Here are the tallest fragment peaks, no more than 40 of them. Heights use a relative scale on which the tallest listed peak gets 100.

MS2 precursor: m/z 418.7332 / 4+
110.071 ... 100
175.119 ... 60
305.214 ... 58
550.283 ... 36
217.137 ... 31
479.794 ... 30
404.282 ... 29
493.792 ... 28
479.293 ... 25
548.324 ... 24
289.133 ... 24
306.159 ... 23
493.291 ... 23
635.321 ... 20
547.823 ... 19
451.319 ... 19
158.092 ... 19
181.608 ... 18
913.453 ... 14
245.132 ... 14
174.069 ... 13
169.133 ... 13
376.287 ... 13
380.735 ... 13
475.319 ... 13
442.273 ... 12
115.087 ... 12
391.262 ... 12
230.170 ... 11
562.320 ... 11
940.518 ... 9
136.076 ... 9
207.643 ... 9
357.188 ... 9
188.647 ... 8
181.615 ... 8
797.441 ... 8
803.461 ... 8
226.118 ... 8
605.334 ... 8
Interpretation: [TMTpro]-VAERPQHMLMR - confident
PTMs: a TMTpro tag on the N-terminus | From protein: Ribonucleoside-diphosphate reductase large subunit (RRM1, P23921) | Species: Homo sapiens
Peaks accounted for: 110.071 imm. H, 158.092 y1-NH3, 175.119 y1, 217.137 ML-CO internal, 226.118 PQ internal, 245.132 ML internal, 289.133 y2-NH3, 305.214 intact tag, 306.159 y2, 357.188 AER internal, 376.287 a1, 380.735 b4++, 404.282 b1, 475.319 b2, 493.291 b6++, 493.792 b6++ 13C, 550.283 y4

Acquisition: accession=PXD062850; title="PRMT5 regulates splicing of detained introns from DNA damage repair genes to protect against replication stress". Derived from Homo sapiens. Proteolysis was carried out with trypsin. Spectra from Orbitrap Eclipse, fragmentation method HCD.